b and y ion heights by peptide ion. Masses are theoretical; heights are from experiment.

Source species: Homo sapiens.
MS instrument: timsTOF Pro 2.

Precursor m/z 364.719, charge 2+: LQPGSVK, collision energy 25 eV
246.1812 27 y(2)
333.2133 16 y(3)
390.2347 40 y(4)
487.2875 100 y(5)
615.3461 16 y(6)

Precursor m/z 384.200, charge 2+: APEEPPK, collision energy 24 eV
244.1656 28 y(2)
341.2183 100 y(3)
470.2609 23 y(4)
524.2351 5 b(5)
599.3035 19 y(5)
621.2878 13 b(6)
696.3563 28 y(6)

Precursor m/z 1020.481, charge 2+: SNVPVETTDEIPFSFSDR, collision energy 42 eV
290.1459 59 y(2)
301.1506 46 b(3)
377.1779 14 y(3)
398.2034 49 b(4)
497.2718 51 b(5)
524.2463 32 y(4)
611.2784 33 y(5)
626.3144 53 b(6)
727.3621 14 b(7)
758.3468 13 y(6)
855.3995 100 y(7)
943.4367 25 b(9)
968.4836 15 y(8)
1072.4794 33 b(10)
1097.5262 42 y(9)
1185.5634 37 b(11)
1212.5531 16 y(10)
1313.6008 14 y(11)

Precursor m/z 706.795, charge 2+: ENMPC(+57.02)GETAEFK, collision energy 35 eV
244.0928 35 b(2)
294.1812 49 y(2)
375.1333 55 b(3)
423.2238 10 y(3)
472.1860 30 b(4)
494.2609 100 y(4)
595.3086 66 y(5)
724.3512 47 y(6)
781.3727 58 y(7)
941.4033 21 y(8)
1038.4561 46 y(9)
1169.4966 40 y(10)

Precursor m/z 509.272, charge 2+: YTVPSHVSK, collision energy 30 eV
265.1183 12 b(2)
461.2395 9 b(4)
470.2722 21 y(4)
557.3042 27 y(5)
654.3569 100 y(6)
685.3304 13 b(6)
753.4254 16 y(7)
854.4730 38 y(8)

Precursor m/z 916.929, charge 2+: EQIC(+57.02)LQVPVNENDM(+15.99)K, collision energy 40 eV
258.1085 89 b(2)
294.1482 40 y(2)
371.1925 64 b(3)
523.2181 100 y(4)
531.2231 84 b(4)
644.3073 75 b(5)
652.2607 89 y(5)
766.3036 78 y(6)
871.4342 71 b(7)
962.4247 24 y(8)
1061.4932 47 y(9)

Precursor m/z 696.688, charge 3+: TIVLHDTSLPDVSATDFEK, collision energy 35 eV
314.2074 66 b(3)
434.2322 36 b(8)++
490.7742 80 b(9)++
538.2507 62 y(4)
554.7615 77 y(10)++
654.8195 62 y(12)++
780.4250 74 b(7)
867.4570 100 b(8)
980.5411 52 b(9)
1108.5157 43 y(10)

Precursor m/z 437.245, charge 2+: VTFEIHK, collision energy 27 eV
284.1717 57 y(2)
397.2558 30 y(3)
526.2984 100 y(4)
590.3184 23 b(5)
673.3668 23 y(5)
774.4145 49 y(6)

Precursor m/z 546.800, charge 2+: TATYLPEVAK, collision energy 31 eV
317.2183 62 y(3)
437.2031 22 b(4)
446.2609 17 y(4)
543.3137 100 y(5)
656.3978 58 y(6)
819.4611 9 y(7)
920.5088 40 y(8)

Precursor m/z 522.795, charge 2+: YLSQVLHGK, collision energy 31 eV
341.1932 62 y(3)
454.2773 100 y(4)
553.3456 90 y(5)
681.4042 95 y(6)
768.4363 93 y(7)
881.5203 86 y(8)

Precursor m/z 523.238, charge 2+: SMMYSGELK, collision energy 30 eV
260.1969 30 y(2)
350.1203 27 b(3)
389.2395 17 y(3)
446.2609 61 y(4)
533.2930 58 y(5)
600.2156 27 b(5)
696.3563 38 y(6)
786.2797 8 b(7)
827.3968 100 y(7)

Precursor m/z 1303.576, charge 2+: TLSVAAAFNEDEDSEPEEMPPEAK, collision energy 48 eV
218.1499 20 y(2)
444.2453 22 y(4)
472.2766 4 b(5)
541.2980 100 y(5)
543.3137 14 b(6)
614.3508 8 b(7)
672.3385 19 y(6)
761.4192 4 b(8)
801.3811 8 y(7)
875.4622 9 b(9)
1004.5048 7 b(10)
1027.4764 9 y(9)
1156.5190 9 y(10)
1248.5742 9 b(12)
1602.6476 14 y(14)